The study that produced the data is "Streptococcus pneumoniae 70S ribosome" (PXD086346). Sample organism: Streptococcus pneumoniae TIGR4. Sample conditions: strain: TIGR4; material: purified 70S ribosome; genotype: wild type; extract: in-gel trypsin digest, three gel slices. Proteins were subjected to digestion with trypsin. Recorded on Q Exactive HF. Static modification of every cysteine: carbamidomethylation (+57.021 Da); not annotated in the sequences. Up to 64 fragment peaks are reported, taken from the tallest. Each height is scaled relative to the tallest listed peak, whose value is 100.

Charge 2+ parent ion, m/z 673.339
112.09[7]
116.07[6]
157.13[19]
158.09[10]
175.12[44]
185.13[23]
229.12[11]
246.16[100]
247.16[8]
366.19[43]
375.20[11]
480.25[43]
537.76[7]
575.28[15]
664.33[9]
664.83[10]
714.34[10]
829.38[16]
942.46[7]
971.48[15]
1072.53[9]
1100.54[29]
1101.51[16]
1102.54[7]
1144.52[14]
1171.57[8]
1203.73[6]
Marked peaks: imm R-NH3 112.09, a2 157.13, y1-NH3 158.09, y1 175.12, b2 185.13, y2 246.16, y6²⁺ 366.19, y3 375.20, y8²⁺ 480.25, y9²⁺ 537.76, y5 575.28, prec-H2O²⁺ 664.33, prec-NH3²⁺ 664.83, y7-NH3 829.38, y8-NH3 942.46, b9 971.48, a10 1072.53, b10 1100.54, y10-NH3 1144.52, b11 1171.57
Possible identities:
#1 IASDIDRAEEAR | 0.99
Calculated mass: 1344.6634 Da; Matched intensity: 87%; Cleavages seen: 8 of 11; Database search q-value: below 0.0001; From protein: ATP synthase subunit b (atpF, P0A2Z2); Residues: 45-56; Measured neutral mass: 1344.663 Da